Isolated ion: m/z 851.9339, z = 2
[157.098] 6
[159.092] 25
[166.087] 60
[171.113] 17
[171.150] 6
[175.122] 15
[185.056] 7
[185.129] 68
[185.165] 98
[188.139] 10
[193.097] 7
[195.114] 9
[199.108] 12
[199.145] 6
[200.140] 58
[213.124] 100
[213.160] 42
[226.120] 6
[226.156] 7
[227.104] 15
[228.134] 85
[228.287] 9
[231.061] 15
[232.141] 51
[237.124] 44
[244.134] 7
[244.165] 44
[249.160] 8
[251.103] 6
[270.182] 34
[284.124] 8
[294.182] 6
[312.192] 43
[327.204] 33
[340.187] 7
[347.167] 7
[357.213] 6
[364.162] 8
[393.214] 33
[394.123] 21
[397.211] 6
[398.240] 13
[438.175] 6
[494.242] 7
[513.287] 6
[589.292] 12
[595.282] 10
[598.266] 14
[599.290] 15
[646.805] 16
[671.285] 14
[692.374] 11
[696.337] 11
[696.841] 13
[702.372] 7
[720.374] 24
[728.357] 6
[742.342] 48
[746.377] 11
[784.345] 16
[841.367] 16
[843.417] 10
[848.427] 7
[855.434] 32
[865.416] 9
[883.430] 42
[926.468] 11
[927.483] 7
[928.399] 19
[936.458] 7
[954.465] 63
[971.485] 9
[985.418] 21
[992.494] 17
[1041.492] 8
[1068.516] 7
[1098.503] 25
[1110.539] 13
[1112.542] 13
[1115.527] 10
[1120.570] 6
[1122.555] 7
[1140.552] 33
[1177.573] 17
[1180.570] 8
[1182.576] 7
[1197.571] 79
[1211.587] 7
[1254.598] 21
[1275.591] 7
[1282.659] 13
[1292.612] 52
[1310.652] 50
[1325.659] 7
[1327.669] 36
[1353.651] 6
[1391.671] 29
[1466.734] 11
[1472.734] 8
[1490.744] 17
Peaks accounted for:
y1 +F	166.09
y2 +A	237.12
y3 +K[+27.9949]	393.21
y9	1120.57
b2 +VI	213.16
b3 +G	270.18
b4 +S	357.21
b7 +PEH	720.37
b8 +Y	883.43
b9 +A	954.47
b10 +W	1140.55
b11 +G	1197.57
b11^2	599.29
b12 +I	1310.65
b13 +K[+27.9949]	1466.73
b8-H2O	865.42
b9-H2O	936.46
a2	185.17
a7	692.37
a8	855.43
a12	1282.66
precursor-NH3^2	843.42
internal-GIK[+27.9949]	327.20
internal-PEH	364.16
internal-GIK[+27.9949]A	398.24
internal-WGIK[+27.9949]	513.29
internal-PEHYA	598.27
internal-PEHYAW	784.35
immonium W	159.09
Possible identities:
#1 VIGSPEHYAWGIK[+27.9949]AF [90%]
PTMs: formylation on K13; Backbone bonds with an ion: 12 of 14

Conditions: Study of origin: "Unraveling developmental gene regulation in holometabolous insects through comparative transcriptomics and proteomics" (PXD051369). The sample under study is from Bombyx mori. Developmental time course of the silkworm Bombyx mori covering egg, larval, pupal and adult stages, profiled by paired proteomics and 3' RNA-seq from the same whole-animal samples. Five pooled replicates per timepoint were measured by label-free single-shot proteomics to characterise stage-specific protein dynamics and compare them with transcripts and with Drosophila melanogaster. Sample details: material: whole animal; time: egg, freshly laid (white); stage: egg. Proteolysis was carried out with trypsin. How were the spectra acquired? On Orbitrap Exploris 480, using HCD.